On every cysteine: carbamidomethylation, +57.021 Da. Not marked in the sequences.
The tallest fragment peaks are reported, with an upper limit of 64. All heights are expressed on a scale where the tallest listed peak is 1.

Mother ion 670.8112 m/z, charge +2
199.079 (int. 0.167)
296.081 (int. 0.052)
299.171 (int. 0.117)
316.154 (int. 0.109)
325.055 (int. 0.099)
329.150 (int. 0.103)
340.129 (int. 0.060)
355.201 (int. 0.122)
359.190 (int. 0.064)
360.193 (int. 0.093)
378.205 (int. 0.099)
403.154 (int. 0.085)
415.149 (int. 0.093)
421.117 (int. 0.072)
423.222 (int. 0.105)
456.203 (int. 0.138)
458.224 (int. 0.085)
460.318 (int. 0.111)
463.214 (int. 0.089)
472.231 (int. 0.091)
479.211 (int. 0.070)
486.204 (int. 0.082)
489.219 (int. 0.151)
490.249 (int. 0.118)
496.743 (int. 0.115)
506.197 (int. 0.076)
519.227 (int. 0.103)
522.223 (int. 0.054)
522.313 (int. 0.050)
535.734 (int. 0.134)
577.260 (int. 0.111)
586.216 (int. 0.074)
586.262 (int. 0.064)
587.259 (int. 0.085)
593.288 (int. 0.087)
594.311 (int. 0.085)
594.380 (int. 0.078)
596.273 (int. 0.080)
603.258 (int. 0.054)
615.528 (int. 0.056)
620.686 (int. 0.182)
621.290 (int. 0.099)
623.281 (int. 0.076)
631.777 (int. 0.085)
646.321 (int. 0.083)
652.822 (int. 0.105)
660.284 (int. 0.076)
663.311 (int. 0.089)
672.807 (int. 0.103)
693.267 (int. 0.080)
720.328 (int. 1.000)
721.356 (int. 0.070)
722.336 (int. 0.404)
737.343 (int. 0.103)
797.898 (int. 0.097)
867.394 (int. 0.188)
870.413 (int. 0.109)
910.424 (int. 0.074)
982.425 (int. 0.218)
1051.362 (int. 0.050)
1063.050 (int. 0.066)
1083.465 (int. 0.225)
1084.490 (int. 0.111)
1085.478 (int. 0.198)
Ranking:
- VSEASFLTDDEK 85%
Modified residues: none; Molecular formula: C57H89N13O24; Calculated mass: 1339.6143 Da; Precursor error: -4.8 ppm; Explained intensity: 20%; Bond coverage: 3 of 11; Protein: Portal protein (BruAb1_0607, Q57EE9); Residues: 371-382; Species: Brucella abortus; Precursor neutral mass: 1339.608 Da
Ion assignments: {"720.328": "y6", "867.394": "y7", "456.203": "b5-H2O", "316.154": "b3", "621.290": "b6"}

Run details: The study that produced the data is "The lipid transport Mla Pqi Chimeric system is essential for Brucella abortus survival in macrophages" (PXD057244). Source organism: Brucella abortus. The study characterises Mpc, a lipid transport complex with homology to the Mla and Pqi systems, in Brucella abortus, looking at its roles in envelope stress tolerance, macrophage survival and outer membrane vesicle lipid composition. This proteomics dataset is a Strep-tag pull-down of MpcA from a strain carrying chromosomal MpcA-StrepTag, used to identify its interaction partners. Sample details: material: cell lysate; extract: Strep-tag affinity pull-down of MpcA (MagStrep XT beads). Digestion: trypsin. For these measurements the instrument was timsTOF Pro.